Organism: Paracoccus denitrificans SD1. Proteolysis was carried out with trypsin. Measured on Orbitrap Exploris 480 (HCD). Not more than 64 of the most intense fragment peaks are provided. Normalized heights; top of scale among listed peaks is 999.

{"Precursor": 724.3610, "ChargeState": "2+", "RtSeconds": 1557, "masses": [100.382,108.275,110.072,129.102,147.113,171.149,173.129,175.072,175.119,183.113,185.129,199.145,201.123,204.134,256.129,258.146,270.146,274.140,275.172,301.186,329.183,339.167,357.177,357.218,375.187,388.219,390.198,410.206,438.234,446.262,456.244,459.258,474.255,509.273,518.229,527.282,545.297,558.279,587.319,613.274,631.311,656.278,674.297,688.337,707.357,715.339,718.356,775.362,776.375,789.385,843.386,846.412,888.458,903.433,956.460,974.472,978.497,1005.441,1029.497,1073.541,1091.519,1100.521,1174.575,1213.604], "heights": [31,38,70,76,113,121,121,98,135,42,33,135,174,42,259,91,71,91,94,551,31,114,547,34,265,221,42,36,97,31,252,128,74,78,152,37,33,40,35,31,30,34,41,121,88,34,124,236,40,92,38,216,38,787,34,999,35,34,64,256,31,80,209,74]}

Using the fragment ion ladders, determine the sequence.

Precursor m/z = 724.3610, charge = 2+, neutral mass = 1446.707 Da.

y series from the C-terminal end, starting value H2O + H+ (19.018):
y1 147.113: +128.095 = K
y2 204.134: +57.021 = G
y3 301.186: +97.052 = P
y4 388.219: +87.033 = S
y5 459.258: +71.039 = A
y6 587.319: +128.061 = Q
y7 718.356: +131.037 = M
y8 789.385: +71.029 = A
y9 846.412: +57.027 = G
y10 903.433: +57.021 = G
y11 974.472: +71.039 = A
y12 1073.541: +99.069 = V
y13 1174.575: +101.034 = T
Step from the final y ion to the whole peptide (MH+): 273.14 = an unassigned stretch

The b series is read from the N-terminus and starts from a proton (1.007):
b2 175.072: +174.065 = a gap that may be A + C, or S + S (this step gives no order)
b3 274.140: +99.068 = V
b4 375.187: +101.047 = T
b5 474.255: +99.068 = V
b6 545.297: +71.042 = A

From these steps alone: [174.065]VTVAGGAMQASPGK.

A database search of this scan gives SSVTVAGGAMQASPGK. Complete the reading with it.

- SS: calculated 174.064, observed 174.065
The whole peptide comes to 1446.714 Da, against 1446.707 measured.

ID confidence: very high
Fragment assignments:
m/z 147.11: y1
m/z 204.13: y2
m/z 301.19: y3
m/z 388.22: y4
m/z 459.26: y5
m/z 587.32: y6
m/z 718.36: y7
m/z 789.39: y8
m/z 846.41: y9
m/z 903.43: y10
m/z 974.47: y11
m/z 1073.54: y12
m/z 1174.58: y13
m/z 175.07: b2
m/z 274.14: b3
m/z 375.19: b4
m/z 474.26: b5
m/z 545.30: b6
m/z 129.10: y1-H2O
m/z 956.46: y11-H2O
m/z 256.13: b3-H2O
m/z 357.18: b4-H2O
m/z 456.24: b5-H2O
m/z 527.28: b6-H2O
m/z 446.26: a5
m/z 173.13: internal VT-CO
m/z 183.11: internal VT-H2O
m/z 201.12: internal VT
m/z 329.18: internal TVAG